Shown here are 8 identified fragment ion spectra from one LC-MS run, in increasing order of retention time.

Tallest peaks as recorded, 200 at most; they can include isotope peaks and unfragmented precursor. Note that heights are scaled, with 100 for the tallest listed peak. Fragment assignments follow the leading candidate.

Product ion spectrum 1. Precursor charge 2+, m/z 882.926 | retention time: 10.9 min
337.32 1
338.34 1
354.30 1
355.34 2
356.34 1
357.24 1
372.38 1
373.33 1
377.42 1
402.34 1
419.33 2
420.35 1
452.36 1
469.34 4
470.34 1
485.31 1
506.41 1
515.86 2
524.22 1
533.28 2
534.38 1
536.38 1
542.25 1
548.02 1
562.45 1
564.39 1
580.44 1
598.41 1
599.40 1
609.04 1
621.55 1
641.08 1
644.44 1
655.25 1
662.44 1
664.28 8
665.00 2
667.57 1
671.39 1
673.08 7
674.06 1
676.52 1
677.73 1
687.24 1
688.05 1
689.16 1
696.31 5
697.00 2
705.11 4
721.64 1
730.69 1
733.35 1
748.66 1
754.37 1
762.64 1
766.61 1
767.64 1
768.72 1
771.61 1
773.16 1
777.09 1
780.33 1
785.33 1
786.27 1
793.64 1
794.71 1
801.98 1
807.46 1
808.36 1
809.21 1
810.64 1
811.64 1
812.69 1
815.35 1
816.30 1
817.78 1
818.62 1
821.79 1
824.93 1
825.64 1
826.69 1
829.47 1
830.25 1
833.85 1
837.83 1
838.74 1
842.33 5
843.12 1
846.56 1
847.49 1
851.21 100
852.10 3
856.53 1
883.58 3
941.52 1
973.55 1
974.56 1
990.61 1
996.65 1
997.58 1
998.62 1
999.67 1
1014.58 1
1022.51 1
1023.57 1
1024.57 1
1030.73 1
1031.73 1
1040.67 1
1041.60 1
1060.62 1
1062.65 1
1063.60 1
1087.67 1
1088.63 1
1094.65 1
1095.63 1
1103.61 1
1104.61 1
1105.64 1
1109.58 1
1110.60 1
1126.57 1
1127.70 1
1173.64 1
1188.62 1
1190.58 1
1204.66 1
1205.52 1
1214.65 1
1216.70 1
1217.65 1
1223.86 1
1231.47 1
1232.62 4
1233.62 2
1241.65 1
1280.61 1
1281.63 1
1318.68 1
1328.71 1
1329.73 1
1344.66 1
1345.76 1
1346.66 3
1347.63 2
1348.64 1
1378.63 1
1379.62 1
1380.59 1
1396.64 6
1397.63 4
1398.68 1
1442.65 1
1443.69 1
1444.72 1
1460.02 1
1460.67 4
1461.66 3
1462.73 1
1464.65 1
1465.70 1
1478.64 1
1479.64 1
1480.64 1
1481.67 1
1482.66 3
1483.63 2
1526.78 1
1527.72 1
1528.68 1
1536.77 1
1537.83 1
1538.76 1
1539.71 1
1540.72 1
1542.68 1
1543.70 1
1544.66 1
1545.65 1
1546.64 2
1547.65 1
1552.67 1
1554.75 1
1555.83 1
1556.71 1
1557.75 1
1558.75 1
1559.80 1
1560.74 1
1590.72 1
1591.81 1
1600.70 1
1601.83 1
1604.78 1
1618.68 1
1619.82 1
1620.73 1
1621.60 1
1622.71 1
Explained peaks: y4 (533.28), y9(2+) (705.11), b8 (1232.62), b9 (1346.66), y4 iso1 (534.38), b8 iso1 (1233.62), b9 iso1 (1347.63)
Likeliest peptide: (+42.01)-AQDQGEK(+304.21)ENPM(+15.99)R (confidence 0.90)
Formula: C64[13C]7H117N22[15N]O27S; Bond coverage: 3 of 11; From protein: Large ribosomal subunit protein uL5 (Rpl11, P62914)

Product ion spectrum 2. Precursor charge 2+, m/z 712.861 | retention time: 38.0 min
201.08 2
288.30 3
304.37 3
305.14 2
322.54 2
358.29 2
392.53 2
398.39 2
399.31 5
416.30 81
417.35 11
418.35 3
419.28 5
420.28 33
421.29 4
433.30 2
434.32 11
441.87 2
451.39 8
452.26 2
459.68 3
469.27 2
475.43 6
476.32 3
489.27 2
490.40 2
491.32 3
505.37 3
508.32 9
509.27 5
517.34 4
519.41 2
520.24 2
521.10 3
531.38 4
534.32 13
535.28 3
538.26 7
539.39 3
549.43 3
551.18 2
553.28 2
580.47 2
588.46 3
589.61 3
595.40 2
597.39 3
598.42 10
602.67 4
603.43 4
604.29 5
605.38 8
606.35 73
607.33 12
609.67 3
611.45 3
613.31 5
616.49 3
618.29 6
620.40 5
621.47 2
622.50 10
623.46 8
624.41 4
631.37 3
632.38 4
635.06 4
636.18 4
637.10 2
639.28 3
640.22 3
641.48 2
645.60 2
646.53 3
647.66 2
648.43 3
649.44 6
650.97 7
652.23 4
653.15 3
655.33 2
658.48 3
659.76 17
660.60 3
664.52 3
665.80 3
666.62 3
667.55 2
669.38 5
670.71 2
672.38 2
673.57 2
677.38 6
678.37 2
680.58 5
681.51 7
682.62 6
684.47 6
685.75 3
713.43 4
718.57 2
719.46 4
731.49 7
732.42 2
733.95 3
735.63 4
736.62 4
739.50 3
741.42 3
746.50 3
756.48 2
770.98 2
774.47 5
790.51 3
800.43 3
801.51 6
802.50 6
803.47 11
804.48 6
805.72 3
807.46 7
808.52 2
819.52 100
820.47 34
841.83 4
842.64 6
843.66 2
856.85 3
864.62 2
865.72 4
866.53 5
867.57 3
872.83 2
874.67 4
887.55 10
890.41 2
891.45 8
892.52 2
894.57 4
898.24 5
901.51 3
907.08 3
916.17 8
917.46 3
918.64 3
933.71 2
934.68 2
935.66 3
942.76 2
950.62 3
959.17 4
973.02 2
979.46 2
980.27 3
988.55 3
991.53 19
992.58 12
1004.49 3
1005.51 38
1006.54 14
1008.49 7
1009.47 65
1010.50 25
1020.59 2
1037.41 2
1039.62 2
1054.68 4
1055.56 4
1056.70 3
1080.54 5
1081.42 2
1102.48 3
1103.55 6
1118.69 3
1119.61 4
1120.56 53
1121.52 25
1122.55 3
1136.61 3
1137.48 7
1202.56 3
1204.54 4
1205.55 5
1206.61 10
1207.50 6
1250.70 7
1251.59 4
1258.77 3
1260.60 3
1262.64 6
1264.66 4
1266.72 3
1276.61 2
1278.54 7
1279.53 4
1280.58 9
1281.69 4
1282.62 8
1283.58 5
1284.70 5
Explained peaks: y2 (288.30), y4 (416.30), y8 (891.45), y9 (1005.51), b1 (420.28), b2 (534.32), b4 (807.46), b6 (1009.47), b7 (1080.54), b9 (1250.70), b6-H2O (991.53), b8-NH3 (1120.56), y4 iso1 (417.35), b1 iso1 (421.29), b2 iso1 (535.28), b4 iso1 (808.52), y8 iso1 (892.52), b6-H2O iso1 (992.58), y9 iso1 (1006.54), b6 iso1 (1010.50), b7 iso1 (1081.42), b8-NH3 iso1 (1121.52), b9 iso1 (1251.59)
Likeliest peptide: (+304.21)-DNC(+57.02)LSDAGIR (confidence 0.99)
Formula: C50[13C]7H97N18[15N]O21S; Bond coverage: 7 of 9; From protein: Leucine-rich repeat-containing protein 42 (Lrrc42, Q4KM95)

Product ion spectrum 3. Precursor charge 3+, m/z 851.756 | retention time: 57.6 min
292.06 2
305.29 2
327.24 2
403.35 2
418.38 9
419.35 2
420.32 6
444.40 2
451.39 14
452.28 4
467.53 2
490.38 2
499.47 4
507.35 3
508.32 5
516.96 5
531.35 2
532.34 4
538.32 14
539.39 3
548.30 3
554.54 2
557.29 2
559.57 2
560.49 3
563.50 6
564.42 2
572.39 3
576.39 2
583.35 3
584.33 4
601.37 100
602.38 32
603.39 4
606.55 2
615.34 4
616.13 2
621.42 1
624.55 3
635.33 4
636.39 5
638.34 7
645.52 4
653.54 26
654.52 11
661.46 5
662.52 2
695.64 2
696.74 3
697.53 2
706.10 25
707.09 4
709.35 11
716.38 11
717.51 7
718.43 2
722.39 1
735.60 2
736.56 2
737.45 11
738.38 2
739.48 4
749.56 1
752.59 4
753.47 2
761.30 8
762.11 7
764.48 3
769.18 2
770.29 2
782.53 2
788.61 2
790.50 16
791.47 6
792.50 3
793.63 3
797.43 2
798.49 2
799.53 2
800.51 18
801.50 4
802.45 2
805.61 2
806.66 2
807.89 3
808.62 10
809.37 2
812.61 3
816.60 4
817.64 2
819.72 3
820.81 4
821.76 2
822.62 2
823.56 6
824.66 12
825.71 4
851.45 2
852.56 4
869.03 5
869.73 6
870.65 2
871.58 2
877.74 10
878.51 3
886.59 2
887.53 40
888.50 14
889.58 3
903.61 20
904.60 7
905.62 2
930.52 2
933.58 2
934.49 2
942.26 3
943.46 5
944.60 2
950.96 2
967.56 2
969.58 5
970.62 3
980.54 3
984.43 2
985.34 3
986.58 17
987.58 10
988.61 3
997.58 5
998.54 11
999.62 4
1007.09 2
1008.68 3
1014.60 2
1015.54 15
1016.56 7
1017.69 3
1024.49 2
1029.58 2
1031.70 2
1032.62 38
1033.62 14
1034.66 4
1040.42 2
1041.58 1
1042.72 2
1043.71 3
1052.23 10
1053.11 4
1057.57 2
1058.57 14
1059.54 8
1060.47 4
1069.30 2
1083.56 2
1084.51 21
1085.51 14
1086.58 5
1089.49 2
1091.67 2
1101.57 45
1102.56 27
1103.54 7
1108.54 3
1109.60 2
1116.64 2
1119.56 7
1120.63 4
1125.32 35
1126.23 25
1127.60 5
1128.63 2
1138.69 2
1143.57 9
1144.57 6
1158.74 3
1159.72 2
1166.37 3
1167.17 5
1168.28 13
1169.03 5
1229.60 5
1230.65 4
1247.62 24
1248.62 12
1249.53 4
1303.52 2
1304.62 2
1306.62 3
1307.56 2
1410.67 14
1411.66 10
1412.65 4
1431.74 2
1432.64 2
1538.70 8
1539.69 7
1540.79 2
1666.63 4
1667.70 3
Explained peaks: y1 (451.39), y2 (538.32), y3 (653.54), y4 (800.51), y5 (887.53), y6 (1015.54), y7 (1143.57), y8 (1306.62), b1 (418.38), b2 (532.34), b3 (661.46), b4 (790.50), b5 (903.61), b6 (1032.62), b7 (1119.56), b8 (1247.62), b9 (1410.67), b9(2+) (706.10), b12(2+) (877.74), b15(2+) (1052.23), y6-H2O (997.58), y6-NH3 (998.54), b7-H2O (1101.57), b1 iso1 (419.35), y1 iso1 (452.28), y2 iso1 (539.39), y3 iso1 (654.52), b3 iso1 (662.52), b4 iso1 (791.47), y4 iso1 (801.50), y5 iso1 (888.50), b5 iso1 (904.60), y6 iso1 (1016.56), b6 iso1 (1033.62), b7-H2O iso1 (1102.56), b7 iso1 (1120.63), y7 iso1 (1144.57), b8 iso1 (1248.62), y8 iso1 (1307.56), b9 iso1 (1411.66)
Likeliest peptide: (+304.21)-INEELESQYQQSM(+15.99)DSK(+304.21) (confidence 0.99)
Formula: C93[13C]14H173N27[15N]2O40S; Bond coverage: 15 of 15

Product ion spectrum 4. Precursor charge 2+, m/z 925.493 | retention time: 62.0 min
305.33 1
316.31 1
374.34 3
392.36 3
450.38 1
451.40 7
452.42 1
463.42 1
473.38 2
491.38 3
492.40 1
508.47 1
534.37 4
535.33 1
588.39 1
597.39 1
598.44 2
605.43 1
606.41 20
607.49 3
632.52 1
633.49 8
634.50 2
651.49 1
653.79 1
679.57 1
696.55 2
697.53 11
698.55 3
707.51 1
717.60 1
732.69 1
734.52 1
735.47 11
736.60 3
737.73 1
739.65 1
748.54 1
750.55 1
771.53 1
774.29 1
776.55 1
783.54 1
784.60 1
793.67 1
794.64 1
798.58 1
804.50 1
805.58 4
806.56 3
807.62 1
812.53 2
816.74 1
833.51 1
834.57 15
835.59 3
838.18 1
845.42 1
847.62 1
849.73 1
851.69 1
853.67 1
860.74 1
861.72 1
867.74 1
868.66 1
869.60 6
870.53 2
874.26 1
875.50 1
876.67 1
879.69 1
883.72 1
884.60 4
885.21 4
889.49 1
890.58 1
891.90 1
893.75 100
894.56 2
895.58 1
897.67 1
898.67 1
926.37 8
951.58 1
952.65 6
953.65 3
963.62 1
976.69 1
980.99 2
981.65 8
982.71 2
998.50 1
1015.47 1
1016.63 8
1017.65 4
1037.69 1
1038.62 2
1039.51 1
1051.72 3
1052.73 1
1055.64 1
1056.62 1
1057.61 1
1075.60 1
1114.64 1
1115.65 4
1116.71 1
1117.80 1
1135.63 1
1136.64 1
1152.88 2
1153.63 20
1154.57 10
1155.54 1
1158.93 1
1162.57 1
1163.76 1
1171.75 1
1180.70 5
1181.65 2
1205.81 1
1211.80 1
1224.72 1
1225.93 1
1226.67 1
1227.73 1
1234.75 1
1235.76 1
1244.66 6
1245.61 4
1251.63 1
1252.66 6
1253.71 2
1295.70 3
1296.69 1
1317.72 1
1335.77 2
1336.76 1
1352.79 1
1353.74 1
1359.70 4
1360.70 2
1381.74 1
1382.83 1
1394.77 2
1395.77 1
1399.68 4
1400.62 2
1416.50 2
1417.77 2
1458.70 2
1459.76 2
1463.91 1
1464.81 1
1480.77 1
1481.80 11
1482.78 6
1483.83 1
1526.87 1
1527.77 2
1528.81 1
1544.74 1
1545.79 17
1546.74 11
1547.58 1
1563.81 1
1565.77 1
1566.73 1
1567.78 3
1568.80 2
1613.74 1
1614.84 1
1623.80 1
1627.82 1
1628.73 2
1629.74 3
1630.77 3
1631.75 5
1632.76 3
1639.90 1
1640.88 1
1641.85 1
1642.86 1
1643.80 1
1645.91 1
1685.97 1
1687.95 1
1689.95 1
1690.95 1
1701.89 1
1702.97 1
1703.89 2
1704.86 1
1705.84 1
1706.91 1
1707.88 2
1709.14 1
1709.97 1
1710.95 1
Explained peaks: y1 (451.40), y2 (598.44), y3 (697.53), y5 (869.60), y6 (1016.63), y7 (1115.65), y8 (1244.66), y9 (1359.70), b1 (392.36), b2 (491.38), b3 (606.41), b4 (735.47), b5 (834.57), b6 (981.65), b7 (1038.62), b8 (1153.63), b9 (1252.66), b10 (1399.68), y1 iso1 (452.42), b2 iso1 (492.40), b3 iso1 (607.49), y3 iso1 (698.55), b4 iso1 (736.60), b5 iso1 (835.59), y5 iso1 (870.53), b6 iso1 (982.71), y6 iso1 (1017.65), b7 iso1 (1039.51), y7 iso1 (1116.71), b8 iso1 (1154.57), y8 iso1 (1245.61), b9 iso1 (1253.71), y9 iso1 (1360.70), b10 iso1 (1400.62)
Likeliest peptide: (+304.21)-SVDEVFGDVM(+15.99)K(+304.21) (confidence 0.99)
Formula: C67[13C]14H132N18[15N]2O26S; Bond coverage: 10 of 10; From protein: UMP-CMP kinase (Cmpk1, Q4KM73)

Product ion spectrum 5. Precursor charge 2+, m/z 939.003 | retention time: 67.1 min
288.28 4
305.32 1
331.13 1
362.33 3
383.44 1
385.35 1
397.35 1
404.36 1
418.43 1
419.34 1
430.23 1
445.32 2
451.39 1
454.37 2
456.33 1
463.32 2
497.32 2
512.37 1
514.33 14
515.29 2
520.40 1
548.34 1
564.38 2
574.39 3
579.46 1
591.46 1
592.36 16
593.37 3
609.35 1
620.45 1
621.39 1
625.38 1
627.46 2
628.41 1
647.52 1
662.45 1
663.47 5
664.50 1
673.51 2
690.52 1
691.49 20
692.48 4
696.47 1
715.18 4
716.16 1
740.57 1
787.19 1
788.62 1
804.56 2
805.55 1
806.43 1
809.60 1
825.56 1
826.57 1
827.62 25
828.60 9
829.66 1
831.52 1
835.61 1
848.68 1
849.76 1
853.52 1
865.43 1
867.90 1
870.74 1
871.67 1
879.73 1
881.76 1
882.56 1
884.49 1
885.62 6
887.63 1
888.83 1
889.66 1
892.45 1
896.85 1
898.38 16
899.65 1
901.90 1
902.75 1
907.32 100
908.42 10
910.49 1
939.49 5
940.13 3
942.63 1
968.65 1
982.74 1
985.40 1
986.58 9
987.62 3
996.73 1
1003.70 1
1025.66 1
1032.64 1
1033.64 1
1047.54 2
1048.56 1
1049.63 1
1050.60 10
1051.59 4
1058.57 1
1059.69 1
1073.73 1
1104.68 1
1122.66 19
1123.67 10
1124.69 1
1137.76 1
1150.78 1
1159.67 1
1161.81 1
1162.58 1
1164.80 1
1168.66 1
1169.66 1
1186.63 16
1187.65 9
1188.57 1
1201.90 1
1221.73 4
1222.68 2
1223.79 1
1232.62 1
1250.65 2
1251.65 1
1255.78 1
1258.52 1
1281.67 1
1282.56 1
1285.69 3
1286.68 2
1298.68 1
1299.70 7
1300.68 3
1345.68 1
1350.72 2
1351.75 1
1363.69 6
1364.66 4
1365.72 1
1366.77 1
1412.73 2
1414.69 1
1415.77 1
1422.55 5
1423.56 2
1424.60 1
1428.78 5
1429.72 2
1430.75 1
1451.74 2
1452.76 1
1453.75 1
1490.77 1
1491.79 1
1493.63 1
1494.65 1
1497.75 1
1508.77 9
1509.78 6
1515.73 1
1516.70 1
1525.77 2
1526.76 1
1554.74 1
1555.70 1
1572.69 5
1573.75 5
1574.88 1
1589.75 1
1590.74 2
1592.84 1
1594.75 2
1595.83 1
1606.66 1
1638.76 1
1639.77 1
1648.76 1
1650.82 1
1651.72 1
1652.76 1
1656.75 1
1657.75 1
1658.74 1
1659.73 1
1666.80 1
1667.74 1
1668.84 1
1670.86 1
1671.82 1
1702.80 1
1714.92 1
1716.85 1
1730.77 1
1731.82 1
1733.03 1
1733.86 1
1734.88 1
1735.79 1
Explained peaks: y2 (288.28), y4 (514.33), y5 (627.46), y7 (827.62), y10 (1186.63), y11 (1285.69), b1 (362.33), b3 (592.36), b4 (691.49), b7 (1050.60), b10 (1363.69), y4-NH3 (497.32), b3-H2O (574.39), a4 (663.47), y4 iso1 (515.29), b3 iso1 (593.37), y5 iso1 (628.41), b4 iso1 (692.48), y7 iso1 (828.60), b7 iso1 (1051.59), y10 iso1 (1187.65), y11 iso1 (1286.68), b10 iso1 (1364.66)
Likeliest peptide: (+304.21)-GTEVPM(+15.99)DSLIPELR (confidence 0.99)
Formula: C74[13C]7H137N20[15N]O27S; Bond coverage: 7 of 13; From protein: ST18 C2H2C-type zinc finger transcription factor (St18, D3ZTP6)

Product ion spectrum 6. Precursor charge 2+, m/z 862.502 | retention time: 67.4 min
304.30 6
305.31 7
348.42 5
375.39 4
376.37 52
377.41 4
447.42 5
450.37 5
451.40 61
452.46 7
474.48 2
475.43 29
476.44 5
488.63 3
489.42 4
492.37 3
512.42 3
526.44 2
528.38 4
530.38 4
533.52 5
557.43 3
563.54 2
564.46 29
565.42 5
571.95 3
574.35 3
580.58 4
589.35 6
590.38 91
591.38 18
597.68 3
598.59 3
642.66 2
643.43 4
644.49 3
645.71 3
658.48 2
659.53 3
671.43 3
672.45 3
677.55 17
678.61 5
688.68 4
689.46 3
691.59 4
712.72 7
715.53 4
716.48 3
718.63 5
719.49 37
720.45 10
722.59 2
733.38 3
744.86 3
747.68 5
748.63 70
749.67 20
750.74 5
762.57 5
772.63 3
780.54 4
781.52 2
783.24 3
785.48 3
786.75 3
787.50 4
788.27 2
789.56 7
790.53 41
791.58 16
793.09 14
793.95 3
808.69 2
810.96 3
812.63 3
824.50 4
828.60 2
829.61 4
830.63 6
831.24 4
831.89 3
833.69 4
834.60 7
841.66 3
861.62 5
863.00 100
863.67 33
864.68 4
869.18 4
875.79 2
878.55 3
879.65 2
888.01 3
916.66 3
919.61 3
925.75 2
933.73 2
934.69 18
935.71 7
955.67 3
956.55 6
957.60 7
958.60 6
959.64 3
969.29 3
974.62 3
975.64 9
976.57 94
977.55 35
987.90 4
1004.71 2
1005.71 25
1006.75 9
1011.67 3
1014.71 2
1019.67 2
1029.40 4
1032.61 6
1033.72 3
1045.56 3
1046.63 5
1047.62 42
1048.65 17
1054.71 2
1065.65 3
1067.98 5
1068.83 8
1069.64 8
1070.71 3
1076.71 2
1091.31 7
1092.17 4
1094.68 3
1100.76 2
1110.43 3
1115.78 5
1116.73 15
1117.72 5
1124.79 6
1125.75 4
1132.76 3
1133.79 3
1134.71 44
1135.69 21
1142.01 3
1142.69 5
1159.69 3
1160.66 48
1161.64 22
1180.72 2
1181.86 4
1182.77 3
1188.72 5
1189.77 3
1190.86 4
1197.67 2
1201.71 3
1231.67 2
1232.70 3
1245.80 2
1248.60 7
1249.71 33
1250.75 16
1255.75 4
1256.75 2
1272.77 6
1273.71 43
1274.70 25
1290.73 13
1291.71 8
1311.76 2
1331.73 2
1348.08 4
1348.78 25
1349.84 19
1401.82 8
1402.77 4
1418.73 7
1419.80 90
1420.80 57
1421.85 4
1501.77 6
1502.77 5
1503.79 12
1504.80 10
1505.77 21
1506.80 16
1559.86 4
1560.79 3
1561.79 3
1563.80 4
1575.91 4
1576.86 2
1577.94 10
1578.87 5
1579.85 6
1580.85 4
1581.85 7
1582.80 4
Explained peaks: y1 (451.40), y2 (564.46), y3 (677.55), y4 (748.63), y6 (934.69), y7 (1005.71), y8 (1134.71), y9 (1249.71), y10 (1348.78), b1 (376.37), b2 (475.43), b3 (590.38), b4 (719.49), b5 (790.53), b7 (976.57), b8 (1047.62), b9 (1160.66), b10 (1273.71), y3-H2O (659.53), y6-H2O (916.66), y8-H2O (1116.73), y9-NH3 (1232.70), b9-H2O (1142.69), b10-H2O (1255.75), a1 (348.42), a2 (447.42), b1 iso1 (377.41), y1 iso1 (452.46), b2 iso1 (476.44), y2 iso1 (565.42), b3 iso1 (591.38), y3 iso1 (678.61), b4 iso1 (720.45), y4 iso1 (749.67), b5 iso1 (791.58), y6 iso1 (935.71), b7 iso1 (977.55), y7 iso1 (1006.75), b8 iso1 (1048.65), y8 iso1 (1135.69), b9 iso1 (1161.64), y9 iso1 (1250.75), b10-H2O iso1 (1256.75), b10 iso1 (1274.70), y10 iso1 (1349.84)
Likeliest peptide: (+304.21)-AVDEAADALLK(+304.21) (confidence 0.99)
Formula: C62[13C]14H130N18[15N]2O24; Bond coverage: 9 of 10; From protein: MICOS complex subunit Mic60 (Immt, Q3KR86)

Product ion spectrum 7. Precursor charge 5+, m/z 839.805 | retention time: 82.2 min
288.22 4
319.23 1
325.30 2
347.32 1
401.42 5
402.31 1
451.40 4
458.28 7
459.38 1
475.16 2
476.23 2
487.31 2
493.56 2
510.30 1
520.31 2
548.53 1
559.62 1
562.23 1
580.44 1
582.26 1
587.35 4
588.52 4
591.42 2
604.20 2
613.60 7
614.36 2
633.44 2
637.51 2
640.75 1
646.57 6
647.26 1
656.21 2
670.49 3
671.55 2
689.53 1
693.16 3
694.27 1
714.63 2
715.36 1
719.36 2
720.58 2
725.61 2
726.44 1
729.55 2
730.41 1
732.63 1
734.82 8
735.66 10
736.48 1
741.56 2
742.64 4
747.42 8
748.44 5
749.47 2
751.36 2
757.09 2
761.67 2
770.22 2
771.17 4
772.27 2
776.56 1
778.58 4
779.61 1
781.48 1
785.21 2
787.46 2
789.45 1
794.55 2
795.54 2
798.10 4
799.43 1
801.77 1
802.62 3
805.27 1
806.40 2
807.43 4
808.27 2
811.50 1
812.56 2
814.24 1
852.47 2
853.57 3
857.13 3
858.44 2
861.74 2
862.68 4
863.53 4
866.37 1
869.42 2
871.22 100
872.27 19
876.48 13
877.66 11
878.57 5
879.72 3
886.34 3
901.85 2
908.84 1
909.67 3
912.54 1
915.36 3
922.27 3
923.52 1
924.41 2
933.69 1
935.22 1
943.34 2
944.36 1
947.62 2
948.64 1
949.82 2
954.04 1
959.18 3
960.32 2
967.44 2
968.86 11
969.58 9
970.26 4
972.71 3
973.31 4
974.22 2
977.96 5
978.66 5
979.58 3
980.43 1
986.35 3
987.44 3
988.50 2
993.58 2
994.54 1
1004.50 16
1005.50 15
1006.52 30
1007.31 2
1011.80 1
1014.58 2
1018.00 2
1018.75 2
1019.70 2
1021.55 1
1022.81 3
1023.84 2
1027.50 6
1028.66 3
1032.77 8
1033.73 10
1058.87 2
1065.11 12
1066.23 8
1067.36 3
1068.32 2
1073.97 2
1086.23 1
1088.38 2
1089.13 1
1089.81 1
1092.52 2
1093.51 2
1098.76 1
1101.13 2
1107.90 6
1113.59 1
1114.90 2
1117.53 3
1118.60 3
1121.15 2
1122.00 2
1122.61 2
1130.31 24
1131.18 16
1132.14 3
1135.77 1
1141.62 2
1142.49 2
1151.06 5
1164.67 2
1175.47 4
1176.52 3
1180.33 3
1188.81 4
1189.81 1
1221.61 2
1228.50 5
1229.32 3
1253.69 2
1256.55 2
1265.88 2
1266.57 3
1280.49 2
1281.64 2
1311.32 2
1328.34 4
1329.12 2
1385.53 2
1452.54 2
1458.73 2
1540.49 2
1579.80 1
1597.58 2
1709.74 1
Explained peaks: y2 (288.22), y3 (401.42), y4 (458.28), y5 (587.35), y6 (747.42), y7 (876.48), y8 (1004.50), y9 (1117.53), y18(2+) (1130.31), b6 (947.62), b11(2+) (734.82), b14(2+) (871.22), b16(2+) (968.86), b17(2+) (1032.77), b22(2+) (1328.34), y7-H2O (858.44), y3 iso1 (402.31), y4 iso1 (459.38), y6 iso1 (748.44), b6 iso1 (948.64)
Likeliest peptide: (+304.21)-NTLQADAAHLESGQPVQC(+57.02)ESDVIM(+15.99)YIQEC(+57.02)EGLIR (confidence 0.99)
Formula: C169[13C]7H284N49[15N]O62S3; Bond coverage: 14 of 33; From protein: Microtubule-actin cross-linking factor 1 (Macf1, D3ZHV2)

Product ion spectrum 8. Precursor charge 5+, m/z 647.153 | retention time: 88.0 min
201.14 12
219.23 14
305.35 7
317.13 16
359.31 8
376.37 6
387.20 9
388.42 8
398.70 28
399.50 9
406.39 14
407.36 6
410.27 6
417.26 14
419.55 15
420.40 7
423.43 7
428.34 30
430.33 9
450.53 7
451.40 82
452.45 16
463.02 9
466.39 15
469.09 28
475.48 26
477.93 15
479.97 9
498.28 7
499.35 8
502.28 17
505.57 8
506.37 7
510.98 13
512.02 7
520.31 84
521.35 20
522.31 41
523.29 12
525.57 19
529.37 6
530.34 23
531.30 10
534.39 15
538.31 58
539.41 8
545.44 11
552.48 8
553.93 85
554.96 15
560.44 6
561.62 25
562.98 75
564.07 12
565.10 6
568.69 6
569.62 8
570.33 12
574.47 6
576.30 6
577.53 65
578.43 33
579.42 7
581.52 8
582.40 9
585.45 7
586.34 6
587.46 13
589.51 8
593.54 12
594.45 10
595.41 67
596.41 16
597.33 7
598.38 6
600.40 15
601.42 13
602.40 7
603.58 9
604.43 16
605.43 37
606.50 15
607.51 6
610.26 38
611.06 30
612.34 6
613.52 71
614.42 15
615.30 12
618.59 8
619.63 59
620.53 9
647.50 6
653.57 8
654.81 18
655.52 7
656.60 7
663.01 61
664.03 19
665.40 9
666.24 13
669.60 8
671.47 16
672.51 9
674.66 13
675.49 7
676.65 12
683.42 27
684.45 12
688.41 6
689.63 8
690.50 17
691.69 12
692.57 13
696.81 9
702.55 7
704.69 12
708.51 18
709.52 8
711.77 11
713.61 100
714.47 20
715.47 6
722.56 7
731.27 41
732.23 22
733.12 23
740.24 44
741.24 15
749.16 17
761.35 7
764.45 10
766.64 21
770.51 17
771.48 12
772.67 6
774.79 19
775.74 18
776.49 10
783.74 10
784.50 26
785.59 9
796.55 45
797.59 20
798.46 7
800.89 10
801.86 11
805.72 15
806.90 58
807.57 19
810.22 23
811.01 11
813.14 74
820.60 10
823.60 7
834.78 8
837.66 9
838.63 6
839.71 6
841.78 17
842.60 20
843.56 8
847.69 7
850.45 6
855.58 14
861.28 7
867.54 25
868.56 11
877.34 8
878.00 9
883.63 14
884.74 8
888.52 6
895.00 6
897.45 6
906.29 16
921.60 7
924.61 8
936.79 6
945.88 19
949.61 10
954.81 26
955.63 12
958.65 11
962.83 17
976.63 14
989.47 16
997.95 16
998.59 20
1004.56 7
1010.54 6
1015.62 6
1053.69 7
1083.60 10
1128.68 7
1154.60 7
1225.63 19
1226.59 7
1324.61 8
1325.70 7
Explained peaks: y1 (451.40), y2 (538.31), y3 (595.41), y4 (708.51), y5 (855.58), y8(2+) (562.98), y9(2+) (619.63), y12(2+) (740.24), b1 (406.39), b2 (520.31), b4 (796.55), b5 (924.61), b8 (1225.63), b9 (1324.61), a3 (605.43), y17(2+) or y6 (954.81), y1 iso1 (452.45), b2 iso1 (521.35), y2 iso1 (539.41), y3 iso1 (596.41), y4 iso1 (709.52), b4 iso1 (797.59), b8 iso1 (1226.59), b9 iso1 (1325.70)
Likeliest peptide: (+304.21)-TNLYQDDAVTGEAAGLALGLVM(+15.99)LGSK(+304.21) (confidence 0.99)
Formula: C127[13C]14H235N35[15N]2O46S; Bond coverage: 14 of 25; From protein: 26S proteasome non-ATPase regulatory subunit 1 (Psmd1, O88761)

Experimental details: Sample species: Rattus rattus. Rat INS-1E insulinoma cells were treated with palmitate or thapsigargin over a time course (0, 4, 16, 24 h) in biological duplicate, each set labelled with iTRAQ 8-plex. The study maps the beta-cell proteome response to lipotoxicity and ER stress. Recorded for this sample: material: INS-1E insulinoma cells; strain: INS-1E. Digestion: trypsin. For these measurements the instrument was LTQ Orbitrap Velos and fragmentation was done by CID. Expect fragment mass errors of up to 0.5 m/z.